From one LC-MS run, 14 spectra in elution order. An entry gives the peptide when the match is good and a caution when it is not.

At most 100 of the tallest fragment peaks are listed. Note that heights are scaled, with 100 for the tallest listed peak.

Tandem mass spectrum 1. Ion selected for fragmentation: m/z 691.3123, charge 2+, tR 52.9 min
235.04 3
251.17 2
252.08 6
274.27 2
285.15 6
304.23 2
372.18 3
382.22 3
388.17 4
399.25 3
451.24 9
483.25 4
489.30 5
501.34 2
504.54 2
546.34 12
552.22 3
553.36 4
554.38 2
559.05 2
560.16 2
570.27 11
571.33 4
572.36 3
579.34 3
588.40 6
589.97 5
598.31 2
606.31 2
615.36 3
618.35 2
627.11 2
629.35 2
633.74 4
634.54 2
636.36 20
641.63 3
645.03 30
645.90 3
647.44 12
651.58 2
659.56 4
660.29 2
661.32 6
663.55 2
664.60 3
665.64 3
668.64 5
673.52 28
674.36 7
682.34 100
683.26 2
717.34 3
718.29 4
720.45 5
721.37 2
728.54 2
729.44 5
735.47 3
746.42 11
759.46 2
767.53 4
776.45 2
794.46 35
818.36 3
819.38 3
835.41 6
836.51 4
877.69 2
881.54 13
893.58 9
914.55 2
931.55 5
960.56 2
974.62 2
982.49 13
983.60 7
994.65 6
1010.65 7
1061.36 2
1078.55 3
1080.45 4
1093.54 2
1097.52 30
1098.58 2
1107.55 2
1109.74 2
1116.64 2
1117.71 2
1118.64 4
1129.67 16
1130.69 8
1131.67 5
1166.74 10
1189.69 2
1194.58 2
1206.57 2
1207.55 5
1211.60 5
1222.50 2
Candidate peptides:
#1 (cam)-INSENMGQFER, leaning, 80%
#2 other, doubtful, 20%
Assigned peaks: y3 = 451.24, y4 = 579.34, y5 = 636.36, y6 = 767.53, y7 = 881.54, y9 = 1097.52, y10 = 1211.60, b2 = 285.15, b3 = 372.18, b5 = 615.36, b6 = 746.42, b8 = 931.55, b9 = 1078.55, b10 = 1207.55, y9-NH3 = 1080.45, b4-H2O = 483.25, b6-NH3 = 729.44, precursor-H2O 2+ = 682.34, y9 13C = 1098.58

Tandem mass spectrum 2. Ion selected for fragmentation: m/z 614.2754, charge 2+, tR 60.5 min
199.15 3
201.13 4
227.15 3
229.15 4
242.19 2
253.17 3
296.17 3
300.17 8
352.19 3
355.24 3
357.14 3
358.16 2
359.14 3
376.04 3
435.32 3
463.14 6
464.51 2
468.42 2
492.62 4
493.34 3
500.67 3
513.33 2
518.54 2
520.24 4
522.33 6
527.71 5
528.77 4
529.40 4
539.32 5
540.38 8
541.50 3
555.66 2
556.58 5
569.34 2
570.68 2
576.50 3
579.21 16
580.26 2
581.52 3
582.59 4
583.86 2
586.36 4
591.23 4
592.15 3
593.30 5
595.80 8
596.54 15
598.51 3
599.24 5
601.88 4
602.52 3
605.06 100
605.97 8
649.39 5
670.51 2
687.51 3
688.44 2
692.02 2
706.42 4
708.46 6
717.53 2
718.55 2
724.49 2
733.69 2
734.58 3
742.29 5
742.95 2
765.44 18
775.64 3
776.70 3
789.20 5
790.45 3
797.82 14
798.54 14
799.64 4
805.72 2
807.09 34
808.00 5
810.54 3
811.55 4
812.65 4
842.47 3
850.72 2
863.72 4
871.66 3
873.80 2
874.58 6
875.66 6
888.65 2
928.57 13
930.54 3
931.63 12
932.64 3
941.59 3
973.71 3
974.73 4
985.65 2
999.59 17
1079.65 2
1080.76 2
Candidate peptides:
#1 (+26)-AMAYGEGPSYR, fairly confident, 85%
#2 other, doubtful, 15%
Assigned peaks: y4 = 522.33, y5 = 579.21, y6 = 708.46, y7 = 765.44, y8 = 928.57, y9 = 999.59, b2 = 229.15, b3 = 300.17, b5 = 520.24, b6 = 649.39, b7 = 706.42, a2 = 201.13, a4 = 435.32, precursor-H2O 2+ = 605.06, y5 13C = 580.26

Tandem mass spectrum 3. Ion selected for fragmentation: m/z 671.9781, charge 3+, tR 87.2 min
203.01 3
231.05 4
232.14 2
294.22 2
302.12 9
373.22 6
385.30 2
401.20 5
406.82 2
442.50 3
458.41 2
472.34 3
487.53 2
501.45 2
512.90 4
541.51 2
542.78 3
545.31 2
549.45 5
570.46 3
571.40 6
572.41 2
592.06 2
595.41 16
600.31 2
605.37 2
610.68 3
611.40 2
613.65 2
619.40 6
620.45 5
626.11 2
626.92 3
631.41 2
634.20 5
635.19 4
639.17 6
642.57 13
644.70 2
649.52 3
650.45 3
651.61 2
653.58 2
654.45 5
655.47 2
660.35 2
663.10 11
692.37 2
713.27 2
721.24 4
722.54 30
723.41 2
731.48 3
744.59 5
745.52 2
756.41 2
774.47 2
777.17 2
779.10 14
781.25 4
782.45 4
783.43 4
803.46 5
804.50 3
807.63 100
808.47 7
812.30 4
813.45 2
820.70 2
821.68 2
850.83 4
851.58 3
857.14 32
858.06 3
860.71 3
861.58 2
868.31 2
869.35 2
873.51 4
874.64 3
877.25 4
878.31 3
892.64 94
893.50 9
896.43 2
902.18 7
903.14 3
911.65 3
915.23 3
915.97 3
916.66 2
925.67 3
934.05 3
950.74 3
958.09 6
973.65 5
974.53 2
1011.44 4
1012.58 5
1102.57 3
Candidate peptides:
#1 VMAVGIC(cam)GSDLHYYTN(deam)GR, fairly confident, 95%
Assigned peaks: y5 = 611.40, y11 2+ = 642.57, y12 2+ = 722.54, y13 2+ = 779.10, y14 2+ = 807.63, y15 2+ = 857.14, y16 2+ = 892.64, y16 3+ = 595.41, b2 = 231.05, b3 = 302.12, b4 = 401.20, b6 = 571.40, b7 = 731.48, b6 13C = 572.41

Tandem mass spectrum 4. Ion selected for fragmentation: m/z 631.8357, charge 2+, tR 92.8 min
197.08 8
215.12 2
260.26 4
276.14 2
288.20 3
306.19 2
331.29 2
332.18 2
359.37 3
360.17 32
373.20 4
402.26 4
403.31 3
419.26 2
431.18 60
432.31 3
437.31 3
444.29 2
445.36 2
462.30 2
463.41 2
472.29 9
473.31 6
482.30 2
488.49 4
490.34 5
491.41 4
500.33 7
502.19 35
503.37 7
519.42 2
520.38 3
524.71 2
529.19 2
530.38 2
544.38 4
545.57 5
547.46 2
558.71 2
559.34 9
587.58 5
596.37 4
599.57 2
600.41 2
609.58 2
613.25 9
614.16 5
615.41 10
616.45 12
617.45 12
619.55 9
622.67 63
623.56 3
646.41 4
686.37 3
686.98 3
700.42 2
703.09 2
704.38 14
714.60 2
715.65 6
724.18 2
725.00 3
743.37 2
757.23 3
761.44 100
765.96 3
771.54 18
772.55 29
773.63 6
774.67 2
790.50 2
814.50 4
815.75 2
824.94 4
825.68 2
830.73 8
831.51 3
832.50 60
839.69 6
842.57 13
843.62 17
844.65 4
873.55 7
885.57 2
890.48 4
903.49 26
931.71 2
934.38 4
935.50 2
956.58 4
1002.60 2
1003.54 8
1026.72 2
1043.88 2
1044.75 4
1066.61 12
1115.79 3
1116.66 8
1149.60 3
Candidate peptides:
#1 (+26)-IGYAAGSEDIIK, fairly confident, 90%
Assigned peaks: y2 = 260.26, y5 = 617.45, y6 = 704.38, y7 = 761.44, y8 = 832.50, y9 = 903.49, y10 = 1066.61, b2 = 197.08, b3 = 360.17, b4 = 431.18, b5 = 502.19, b6 = 559.34, b7 = 646.41, b9 = 890.48, b10 = 1003.54, b11 = 1116.66, y6-H2O = 686.37, y8-H2O = 814.50, a3 = 332.18, precursor-H2O 2+ = 622.67, b4 13C = 432.31, b5 13C = 503.37

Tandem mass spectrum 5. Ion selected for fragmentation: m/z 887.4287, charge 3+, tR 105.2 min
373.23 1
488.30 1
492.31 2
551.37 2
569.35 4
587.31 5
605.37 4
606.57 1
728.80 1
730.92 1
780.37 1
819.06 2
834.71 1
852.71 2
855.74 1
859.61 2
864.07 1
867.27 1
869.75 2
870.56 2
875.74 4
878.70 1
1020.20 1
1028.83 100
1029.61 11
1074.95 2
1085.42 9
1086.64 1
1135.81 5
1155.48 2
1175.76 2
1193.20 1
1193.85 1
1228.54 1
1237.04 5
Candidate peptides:
#1 STSDTIPYNEILNDNISLEH(cam)EAK, doubtful, 20%
#2 STSDTIPYNEILNDNISLE(cam)HEAK, doubtful, 5%
#3 STSDTIPYNEILNDNISLEHE(cam)AK, doubtful, 5%
#4 other, leaning, 70%
Too few site-determining ions to place the modification firmly.
Assigned peaks, assuming the first: y17 2+ = 1028.83, y18 2+ = 1085.42, y19 2+ = 1135.81, y21 2+ = 1237.04, b6 = 605.37, b6-H2O = 587.31

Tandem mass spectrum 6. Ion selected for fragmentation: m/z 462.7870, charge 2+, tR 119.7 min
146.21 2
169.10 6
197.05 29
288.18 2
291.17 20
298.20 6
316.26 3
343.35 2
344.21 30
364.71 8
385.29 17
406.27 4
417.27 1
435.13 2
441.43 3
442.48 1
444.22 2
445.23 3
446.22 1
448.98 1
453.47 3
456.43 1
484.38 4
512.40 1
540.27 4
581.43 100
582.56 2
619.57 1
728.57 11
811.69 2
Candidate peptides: unidentified

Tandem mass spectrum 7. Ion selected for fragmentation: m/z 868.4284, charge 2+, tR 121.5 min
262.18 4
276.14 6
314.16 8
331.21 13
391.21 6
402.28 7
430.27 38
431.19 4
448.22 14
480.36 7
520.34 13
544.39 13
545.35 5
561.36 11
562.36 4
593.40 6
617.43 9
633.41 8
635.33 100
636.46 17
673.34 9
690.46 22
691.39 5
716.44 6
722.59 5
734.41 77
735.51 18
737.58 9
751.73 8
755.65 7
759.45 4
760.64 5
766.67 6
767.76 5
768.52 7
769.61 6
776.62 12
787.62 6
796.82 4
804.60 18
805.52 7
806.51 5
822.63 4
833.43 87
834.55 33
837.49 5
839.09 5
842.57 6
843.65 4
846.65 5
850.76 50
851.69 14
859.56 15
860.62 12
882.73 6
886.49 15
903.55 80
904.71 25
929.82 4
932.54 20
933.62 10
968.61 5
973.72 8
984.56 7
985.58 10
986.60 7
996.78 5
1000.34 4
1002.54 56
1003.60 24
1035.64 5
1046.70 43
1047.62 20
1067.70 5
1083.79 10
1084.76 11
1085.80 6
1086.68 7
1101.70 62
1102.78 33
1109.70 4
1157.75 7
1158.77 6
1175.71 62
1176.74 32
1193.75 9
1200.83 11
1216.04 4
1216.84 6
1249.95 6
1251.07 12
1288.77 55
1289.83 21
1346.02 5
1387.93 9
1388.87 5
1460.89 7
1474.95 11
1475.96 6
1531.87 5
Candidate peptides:
#1 (cam)-FGSVLENVVVDEDTR, leaning, 70%
#2 other, doubtful, 30%
Assigned peaks: y2 = 276.14, y3 = 391.21, y4 = 520.34, y5 = 635.33, y6 = 734.41, y7 = 833.43, y8 = 932.54, y9 = 1046.70, y10 = 1175.71, y11 = 1288.77, y12 = 1387.93, y13 = 1474.95, y14 = 1531.87, b2 = 262.18, b4 = 448.22, b5 = 561.36, b6 = 690.46, b7 = 804.60, b8 = 903.55, b9 = 1002.54, b10 = 1101.70, b11 = 1216.84, b13 = 1460.89, y5-H2O = 617.43, y6-H2O = 716.44, b3-H2O = 331.21, b4-H2O = 430.27, b5-NH3 = 544.39, b8-NH3 = 886.49, b9-H2O = 984.56, b9-NH3 = 985.58, precursor-H2O 2+ = 859.56, b4-H2O 13C = 431.19, b5-NH3 13C = 545.35, b5 13C = 562.36, y5 13C = 636.46, b6 13C = 691.39, y6 13C = 735.51, b7 13C = 805.52, y7 13C = 834.55, b8 13C = 904.71, y8 13C = 933.62, b9-NH3 13C = 986.60, b9 13C = 1003.60, y9 13C = 1047.62, b10 13C = 1102.78, y10 13C = 1176.74, y11 13C = 1289.83, y12 13C = 1388.87, y13 13C = 1475.96

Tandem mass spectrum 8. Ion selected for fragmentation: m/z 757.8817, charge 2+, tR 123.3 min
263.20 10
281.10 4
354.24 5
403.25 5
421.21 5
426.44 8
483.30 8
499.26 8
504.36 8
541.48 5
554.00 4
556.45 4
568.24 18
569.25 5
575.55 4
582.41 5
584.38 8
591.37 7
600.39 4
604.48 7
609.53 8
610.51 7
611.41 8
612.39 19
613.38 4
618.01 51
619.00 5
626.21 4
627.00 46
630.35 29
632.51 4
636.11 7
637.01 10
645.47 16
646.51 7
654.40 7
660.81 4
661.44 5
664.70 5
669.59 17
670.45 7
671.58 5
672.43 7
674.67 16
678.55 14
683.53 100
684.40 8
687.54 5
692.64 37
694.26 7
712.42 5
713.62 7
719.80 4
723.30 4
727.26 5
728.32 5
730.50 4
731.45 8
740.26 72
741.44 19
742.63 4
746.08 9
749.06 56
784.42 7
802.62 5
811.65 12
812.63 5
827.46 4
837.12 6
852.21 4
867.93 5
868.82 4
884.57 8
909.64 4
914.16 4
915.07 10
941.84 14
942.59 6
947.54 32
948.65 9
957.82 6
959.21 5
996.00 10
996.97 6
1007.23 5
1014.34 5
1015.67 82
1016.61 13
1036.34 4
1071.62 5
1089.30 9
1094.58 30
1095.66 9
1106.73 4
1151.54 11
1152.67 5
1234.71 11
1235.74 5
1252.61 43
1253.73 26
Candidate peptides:
#1 KALLDENYFGTML, confident, 99%
Assigned peaks: y2 = 263.20, y4 = 421.21, y5 = 568.24, y9 = 1089.30, b4 = 426.44, b5 = 541.48, b7 = 784.42, b8 = 947.54, b9 = 1094.58, b10 = 1151.54, b11 = 1252.61, b11 2+ = 627.00, b12 2+ = 692.64, y4-H2O = 403.25, y7-H2O = 827.46, precursor-H2O 2+ = 749.06, y5 13C = 569.25, b8 13C = 948.65, b9 13C = 1095.66, b10 13C = 1152.67, b11 13C = 1253.73

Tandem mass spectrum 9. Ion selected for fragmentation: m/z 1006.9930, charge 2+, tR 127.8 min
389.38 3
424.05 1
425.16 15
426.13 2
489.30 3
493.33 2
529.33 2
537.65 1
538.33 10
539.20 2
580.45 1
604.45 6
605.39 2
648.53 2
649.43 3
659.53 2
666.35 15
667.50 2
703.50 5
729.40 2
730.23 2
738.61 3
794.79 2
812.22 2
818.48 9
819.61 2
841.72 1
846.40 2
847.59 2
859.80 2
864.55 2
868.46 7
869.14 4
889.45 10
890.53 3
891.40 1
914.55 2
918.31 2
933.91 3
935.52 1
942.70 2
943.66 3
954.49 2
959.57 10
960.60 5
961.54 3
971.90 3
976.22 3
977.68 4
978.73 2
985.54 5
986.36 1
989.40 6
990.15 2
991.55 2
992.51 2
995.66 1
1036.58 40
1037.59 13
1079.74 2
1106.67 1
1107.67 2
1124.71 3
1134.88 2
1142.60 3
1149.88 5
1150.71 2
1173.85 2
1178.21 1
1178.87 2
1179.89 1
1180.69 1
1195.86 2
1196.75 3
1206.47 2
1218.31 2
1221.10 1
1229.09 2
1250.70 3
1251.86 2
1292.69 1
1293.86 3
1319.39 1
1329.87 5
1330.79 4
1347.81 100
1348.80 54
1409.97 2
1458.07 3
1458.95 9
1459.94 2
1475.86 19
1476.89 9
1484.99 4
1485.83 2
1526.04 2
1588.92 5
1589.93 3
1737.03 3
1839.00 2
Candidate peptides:
#1 (cam)-GYFIQPTIFADVDENAR, leaning, 65%
#2 other, doubtful, 35%
Assigned peaks: y4 = 489.30, y5 = 604.45, y6 = 703.50, y7 = 818.48, y8 = 889.45, y9 = 1036.58, y11 = 1250.70, y12 = 1347.81, y13 = 1475.86, y13 2+ = 738.61, y14 = 1588.92, b3 = 425.16, b4 = 538.33, b5 = 666.35, b8 = 977.68, b9 = 1124.71, b10 = 1195.86, b12 = 1409.97, y12-H2O = 1329.87, y13-NH3 = 1458.95, b5-H2O = 648.53, b5-NH3 = 649.43, b7-H2O = 846.40, b8-H2O = 959.57, b11-NH3 = 1293.86, b3 13C = 426.13, b4 13C = 539.20, y5 13C = 605.39, b5 13C = 667.50, y7 13C = 819.61, y8 13C = 890.53, b8 13C = 978.73, y9 13C = 1037.59, y11 13C = 1251.86, y12 13C = 1348.80, y13-NH3 13C = 1459.94, y13 13C = 1476.89, y14 13C = 1589.93

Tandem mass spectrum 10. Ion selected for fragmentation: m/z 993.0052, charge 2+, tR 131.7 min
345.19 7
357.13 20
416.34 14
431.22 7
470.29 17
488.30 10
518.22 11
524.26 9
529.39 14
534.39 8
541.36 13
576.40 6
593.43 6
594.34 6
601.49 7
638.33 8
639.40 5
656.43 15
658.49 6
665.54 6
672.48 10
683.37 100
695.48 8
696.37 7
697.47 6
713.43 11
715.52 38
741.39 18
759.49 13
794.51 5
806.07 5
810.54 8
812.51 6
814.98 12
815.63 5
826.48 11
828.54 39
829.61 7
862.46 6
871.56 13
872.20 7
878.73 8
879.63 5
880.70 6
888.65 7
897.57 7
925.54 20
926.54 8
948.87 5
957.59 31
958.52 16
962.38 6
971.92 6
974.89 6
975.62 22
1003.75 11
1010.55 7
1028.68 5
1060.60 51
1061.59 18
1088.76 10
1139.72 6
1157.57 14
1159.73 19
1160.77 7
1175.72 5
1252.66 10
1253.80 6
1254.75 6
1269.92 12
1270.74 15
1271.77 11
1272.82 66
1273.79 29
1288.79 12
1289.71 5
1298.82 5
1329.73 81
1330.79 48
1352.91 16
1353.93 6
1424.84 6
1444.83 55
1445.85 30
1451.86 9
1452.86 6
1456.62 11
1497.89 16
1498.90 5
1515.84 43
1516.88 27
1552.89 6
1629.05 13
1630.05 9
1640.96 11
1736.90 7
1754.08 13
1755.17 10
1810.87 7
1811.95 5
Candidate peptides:
#1 (cam)-GEILADGPSMELGELALGR, tentative, 45%
#2 GE(cam)ILADGPSMELGELALGR, doubtful, 20%
#3 other, doubtful, 35%
Too few site-determining ions to place the modification firmly.
Assigned peaks, assuming the first: y3 = 345.19, y4 = 416.34, y5 = 529.39, y6 = 658.49, y7 = 715.52, y8 = 828.54, y9 = 957.59, y10 = 1088.76, y11 = 1175.72, y12 = 1272.82, y13 = 1329.73, y13 2+ = 665.54, y14 = 1444.83, y15 = 1515.84, y16 = 1629.05, y16 2+ = 814.98, y17 2+ = 871.56, b3 = 357.13, b4 = 470.29, b5 = 541.36, b6 = 656.43, b7 = 713.43, b9 = 897.57, b10 = 1028.68, b11 = 1157.57, b12 = 1270.74, b14 = 1456.62, b16 = 1640.96, b17 = 1754.08, b18 = 1810.87, y12-H2O = 1254.75, y15-H2O = 1497.89, b6-H2O = 638.33, b7-H2O = 695.48, b10-H2O = 1010.55, b11-H2O = 1139.72, b12-H2O = 1252.66, b17-NH3 = 1736.90, y8 13C = 829.61, y9 13C = 958.52, b12-H2O 13C = 1253.80, b12 13C = 1271.77, y12 13C = 1273.79, y13 13C = 1330.79, y14 13C = 1445.85, y15 13C = 1516.88, y16 13C = 1630.05, b17 13C = 1755.17, b18 13C = 1811.95

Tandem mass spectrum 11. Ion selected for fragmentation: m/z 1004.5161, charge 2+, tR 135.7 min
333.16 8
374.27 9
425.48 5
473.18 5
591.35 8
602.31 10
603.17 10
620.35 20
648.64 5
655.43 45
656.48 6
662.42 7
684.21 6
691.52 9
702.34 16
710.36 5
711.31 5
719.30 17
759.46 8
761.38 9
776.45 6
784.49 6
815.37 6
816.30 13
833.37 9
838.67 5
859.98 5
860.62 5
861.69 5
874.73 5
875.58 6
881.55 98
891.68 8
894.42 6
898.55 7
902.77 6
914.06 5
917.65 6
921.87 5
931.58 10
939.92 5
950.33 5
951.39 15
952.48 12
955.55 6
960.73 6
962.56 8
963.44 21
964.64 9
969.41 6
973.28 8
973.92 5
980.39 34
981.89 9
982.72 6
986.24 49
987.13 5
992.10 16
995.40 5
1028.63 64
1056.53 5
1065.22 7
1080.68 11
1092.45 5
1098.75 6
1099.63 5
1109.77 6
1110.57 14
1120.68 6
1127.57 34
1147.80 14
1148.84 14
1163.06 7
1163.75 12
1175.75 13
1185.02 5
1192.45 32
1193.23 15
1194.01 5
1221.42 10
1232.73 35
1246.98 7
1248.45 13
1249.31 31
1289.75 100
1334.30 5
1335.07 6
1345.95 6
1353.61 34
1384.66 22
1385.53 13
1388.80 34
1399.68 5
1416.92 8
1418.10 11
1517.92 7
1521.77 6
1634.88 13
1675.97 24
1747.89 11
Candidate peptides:
#1 (cam)-FQGTEVGGFFPEPAILNK, leaning, 70%
#2 other, doubtful, 30%
Assigned peaks: y3 = 374.27, y6 = 655.43, y7 = 784.49, y8 = 881.55, y9 = 1028.63, y10 = 1175.75, y11 = 1232.73, y12 = 1289.75, y13 = 1388.80, y14 = 1517.92, y16 = 1675.97, y16 2+ = 838.67, b2 = 333.16, b5 = 620.35, b6 = 719.30, b7 = 776.45, b8 = 833.37, b9 = 980.39, b10 = 1127.57, b12 = 1353.61, b14 = 1521.77, b15 = 1634.88, b16 = 1747.89, b4-H2O = 473.18, b5-H2O = 602.31, b6-NH3 = 702.34, b8-H2O = 815.37, b8-NH3 = 816.30, b9-H2O = 962.56, b9-NH3 = 963.44, b10-NH3 = 1110.57, a6 = 691.52, y6 13C = 656.48, b9-NH3 13C = 964.64

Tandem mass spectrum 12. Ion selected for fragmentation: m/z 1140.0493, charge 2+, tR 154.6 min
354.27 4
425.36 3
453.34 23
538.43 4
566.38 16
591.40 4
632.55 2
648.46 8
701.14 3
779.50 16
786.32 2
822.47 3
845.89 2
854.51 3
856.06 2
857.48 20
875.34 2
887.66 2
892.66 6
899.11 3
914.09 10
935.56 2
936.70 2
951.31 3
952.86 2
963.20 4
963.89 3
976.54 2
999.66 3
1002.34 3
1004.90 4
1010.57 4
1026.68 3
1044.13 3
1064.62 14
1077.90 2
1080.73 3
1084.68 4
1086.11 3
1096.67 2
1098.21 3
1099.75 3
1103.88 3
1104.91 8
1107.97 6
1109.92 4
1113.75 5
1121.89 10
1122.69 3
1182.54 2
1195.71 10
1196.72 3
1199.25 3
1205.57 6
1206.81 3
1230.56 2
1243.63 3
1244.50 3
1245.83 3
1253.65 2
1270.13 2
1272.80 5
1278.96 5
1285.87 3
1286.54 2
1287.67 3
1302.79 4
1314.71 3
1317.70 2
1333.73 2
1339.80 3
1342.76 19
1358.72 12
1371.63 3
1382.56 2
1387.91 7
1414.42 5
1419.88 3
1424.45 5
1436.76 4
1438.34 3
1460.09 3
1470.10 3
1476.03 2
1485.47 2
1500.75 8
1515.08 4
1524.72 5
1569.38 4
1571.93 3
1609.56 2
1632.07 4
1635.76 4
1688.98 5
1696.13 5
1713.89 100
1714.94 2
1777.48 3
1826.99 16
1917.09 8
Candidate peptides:
#1 (+26)-VEVVIPEEYMGDIMGDITSR, fairly confident, 90%
Assigned peaks: y5 = 591.40, y6 = 648.46, y7 = 779.50, y8 = 892.66, y10 = 1064.62, y11 = 1195.71, y12 = 1358.72, y15 = 1713.89, y15 2+ = 857.48, y16 = 1826.99, y16 2+ = 914.09, b3 = 354.27, b4 = 453.34, b5 = 566.38, b9 = 1084.68, b11 = 1272.80, b12 = 1387.91, b13 = 1500.75, b15 = 1688.98, b17 = 1917.09, a4 = 425.36, a5 = 538.43, y11 13C = 1196.72, y15 13C = 1714.94

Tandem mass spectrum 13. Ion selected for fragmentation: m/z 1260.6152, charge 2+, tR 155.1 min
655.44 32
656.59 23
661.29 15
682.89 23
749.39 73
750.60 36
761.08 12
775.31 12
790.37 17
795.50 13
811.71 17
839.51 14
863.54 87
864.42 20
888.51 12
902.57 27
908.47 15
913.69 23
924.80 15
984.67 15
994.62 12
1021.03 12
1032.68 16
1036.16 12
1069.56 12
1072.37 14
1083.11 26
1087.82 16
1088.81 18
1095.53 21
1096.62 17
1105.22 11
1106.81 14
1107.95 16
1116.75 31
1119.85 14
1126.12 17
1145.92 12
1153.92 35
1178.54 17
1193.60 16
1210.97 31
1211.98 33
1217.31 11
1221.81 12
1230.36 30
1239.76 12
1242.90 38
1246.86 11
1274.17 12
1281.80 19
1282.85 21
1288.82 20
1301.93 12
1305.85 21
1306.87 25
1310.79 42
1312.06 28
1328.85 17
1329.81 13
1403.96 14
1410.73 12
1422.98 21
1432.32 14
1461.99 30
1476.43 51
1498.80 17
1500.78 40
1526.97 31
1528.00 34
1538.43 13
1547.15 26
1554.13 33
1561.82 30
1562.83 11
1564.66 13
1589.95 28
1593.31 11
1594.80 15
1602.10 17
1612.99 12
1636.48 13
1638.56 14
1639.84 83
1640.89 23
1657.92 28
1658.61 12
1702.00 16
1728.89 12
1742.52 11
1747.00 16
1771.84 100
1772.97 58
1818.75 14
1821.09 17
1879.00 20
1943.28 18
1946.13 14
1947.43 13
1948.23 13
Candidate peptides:
#1 (+26)-TAISLLGLLDSEADTMNPEANYR, fairly confident, 90%
Assigned peaks: y6 = 749.39, y7 = 863.54, y8 = 994.62, y9 = 1095.53, y11 = 1281.80, y12 = 1410.73, y20 2+ = 1105.22, b8 = 795.50, b9 = 908.47, b12 = 1239.76, b13 = 1310.79, b15 = 1526.97, b16 = 1657.92, b17 = 1771.84, y10-NH3 = 1193.60, b12-H2O = 1221.81, b16-H2O = 1639.84, y7 13C = 864.42, y9 13C = 1096.62, b15 13C = 1528.00, b16-H2O 13C = 1640.89, b17 13C = 1772.97

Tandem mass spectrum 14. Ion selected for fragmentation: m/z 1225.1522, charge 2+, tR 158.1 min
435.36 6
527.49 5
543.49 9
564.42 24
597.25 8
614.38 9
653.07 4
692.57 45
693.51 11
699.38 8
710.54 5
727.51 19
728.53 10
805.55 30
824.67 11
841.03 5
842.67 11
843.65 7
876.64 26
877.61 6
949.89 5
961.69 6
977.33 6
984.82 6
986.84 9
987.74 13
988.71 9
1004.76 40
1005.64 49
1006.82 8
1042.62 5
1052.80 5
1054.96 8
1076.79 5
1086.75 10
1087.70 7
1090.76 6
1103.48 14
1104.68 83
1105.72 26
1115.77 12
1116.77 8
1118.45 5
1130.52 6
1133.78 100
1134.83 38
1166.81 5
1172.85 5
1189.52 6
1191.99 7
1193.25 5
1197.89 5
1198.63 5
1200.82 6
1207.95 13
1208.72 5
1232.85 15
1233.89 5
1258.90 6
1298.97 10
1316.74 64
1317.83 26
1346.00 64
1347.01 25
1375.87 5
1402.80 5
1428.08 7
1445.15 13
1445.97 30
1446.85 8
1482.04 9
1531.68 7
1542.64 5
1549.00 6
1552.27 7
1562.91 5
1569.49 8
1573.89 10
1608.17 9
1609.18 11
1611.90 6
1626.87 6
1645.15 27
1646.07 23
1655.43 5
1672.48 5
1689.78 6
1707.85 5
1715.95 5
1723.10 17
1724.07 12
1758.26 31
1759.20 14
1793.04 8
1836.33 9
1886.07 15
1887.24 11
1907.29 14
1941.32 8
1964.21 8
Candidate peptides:
#1 (cam)-LVSADAIDYVLVEQAIQEFIR, tentative, 55%
#2 other, tentative, 45%
Assigned peaks: y3 = 435.36, y4 = 564.42, y5 = 692.57, y6 = 805.55, y7 = 876.64, y8 = 1004.76, y9 = 1133.78, y10 = 1232.85, y11 = 1346.00, y12 = 1445.15, y13 = 1608.17, y14 = 1723.10, y15 = 1836.33, y16 = 1907.29, y19 2+ = 1090.76, b5 = 543.49, b6 = 614.38, b7 = 727.51, b8 = 842.67, b9 = 1005.64, b10 = 1104.68, b12 = 1316.74, b13 = 1445.97, b14 = 1573.89, b15 = 1645.15, b16 = 1758.26, b17 = 1886.07, y8-H2O = 986.84, y9-H2O = 1115.77, b8-H2O = 824.67, b10-H2O = 1086.75, b12-H2O = 1298.97, b15-H2O = 1626.87, a10 = 1076.79, b9-H2O or y8-NH3 = 987.74, y5 13C = 693.51, b7 13C = 728.53, b8 13C = 843.65, y7 13C = 877.61, b9 13C = 1006.82, b10-H2O 13C = 1087.70, b10 13C = 1105.72, y9 13C = 1134.83, y10 13C = 1233.89, b12 13C = 1317.83, y11 13C = 1347.01, b13 13C = 1446.85, y13 13C = 1609.18, b15 13C = 1646.07, y14 13C = 1724.07, b16 13C = 1759.20, b17 13C = 1887.24

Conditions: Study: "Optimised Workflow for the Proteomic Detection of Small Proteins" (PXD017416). The sample was taken from Bacillus subtilis subsp. subtilis str. 168. Sample conditions: strain: 168 trp+; material: cells; extract: trypsin digest; method: LTQ Orbitrap Elite, CID. The digest was prepared with trypsin. Fragmentation technique: CID. Expect fragment mass errors of up to 0.5 m/z.